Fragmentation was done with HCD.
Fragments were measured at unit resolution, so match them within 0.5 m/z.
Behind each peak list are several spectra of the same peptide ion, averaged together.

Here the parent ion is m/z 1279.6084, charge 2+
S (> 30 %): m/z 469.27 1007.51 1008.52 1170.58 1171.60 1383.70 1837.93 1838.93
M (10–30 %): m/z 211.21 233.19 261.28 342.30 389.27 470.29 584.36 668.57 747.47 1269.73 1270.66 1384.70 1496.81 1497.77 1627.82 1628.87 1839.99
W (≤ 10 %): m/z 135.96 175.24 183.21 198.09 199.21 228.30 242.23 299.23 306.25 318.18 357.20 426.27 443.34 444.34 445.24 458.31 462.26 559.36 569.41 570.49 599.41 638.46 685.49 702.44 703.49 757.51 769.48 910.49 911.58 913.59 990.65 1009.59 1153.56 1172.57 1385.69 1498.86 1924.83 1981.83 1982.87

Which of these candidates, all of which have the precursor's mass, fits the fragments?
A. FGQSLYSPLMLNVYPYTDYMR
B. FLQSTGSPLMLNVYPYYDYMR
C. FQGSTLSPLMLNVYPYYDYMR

Answer: B
b and y ions matched: 5 for A, 17 for B and 14 for C.

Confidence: firm, 99%
Marked peaks:
y1+ 175.24
a2+ 233.19
b2+ 261.28
y2+ 306.25
b3+ 389.27
b4-H2O+ 458.31
y3+ 469.27
y3+ M+1 470.29
b5-H2O+ 559.36
y4+ 584.36
b7-H2O+ 703.49
y5+ 747.47
y6+ 910.49
b9-H2O+ 913.59
y7+ 1007.51
y7+ M+1 1008.52
y8-NH3+ 1153.56
y8+ 1170.58
y8+ M+1 1171.60
y9+ 1269.73
y10+ 1383.70
y10+ M+1 1384.70
y11+ 1496.81
y11+ M+1 1497.77
y12+ 1627.82
y12+ M+1 1628.87
y14+ 1837.93
y14+ M+1 1838.93